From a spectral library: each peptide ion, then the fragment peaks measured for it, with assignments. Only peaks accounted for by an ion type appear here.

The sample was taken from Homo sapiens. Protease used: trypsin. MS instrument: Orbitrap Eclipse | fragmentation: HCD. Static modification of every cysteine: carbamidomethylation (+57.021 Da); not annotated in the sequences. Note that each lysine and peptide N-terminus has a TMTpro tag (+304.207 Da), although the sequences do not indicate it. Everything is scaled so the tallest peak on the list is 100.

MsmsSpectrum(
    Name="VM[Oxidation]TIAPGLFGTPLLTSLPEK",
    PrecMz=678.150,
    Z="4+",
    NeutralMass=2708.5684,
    peaks={120.081: (13, "immonium F"), 155.081: (26, "internal PG"), 183.149: (23, "internal PL-CO"), 199.108: (14, "internal TP"), 211.144: (29, "internal PL"), 226.119: (8, "internal APG"), 268.166: (30, "internal PGL"), 305.215: (17, "intact tag"), 324.228: (14, "internal PLL"), 339.211: (65, "y3²⁺"), 376.288: (14, "a1"), 383.229: (12, "internal TIAP"), 387.239: (13, "y4-NH3²⁺"), 404.283: (66, "b1"), 415.234: (10, "internal PGLF"), 425.276: (9, "internal TPLL"), 451.320: (83, "y1"), 472.256: (7, "internal PGLFG"), 487.320: (10, "b2-CH4SO"), 551.318: (48, "b2"), 562.352: (7, "y2-H2O"), 573.303: (17, "internal PGLFGT"), 580.363: (46, "y2"), 588.368: (18, "b3-CH4SO"), 624.371: (9, "a3"), 634.355: (35, "b3-H2O"), 652.366: (100, "b3"), 701.451: (18, "b4-CH4SO"), 737.454: (13, "a4"), 747.439: (8, "b4-H2O"), 765.448: (52, "b4"), 772.488: (33, "y4-H2O"), 790.499: (15, "y4"), 836.486: (97, "b5"), 877.531: (9, "y5"), 978.578: (10, "y6"), 990.559: (12, "b7"), 1103.644: (9, "b8")}
)
Reliability: 99%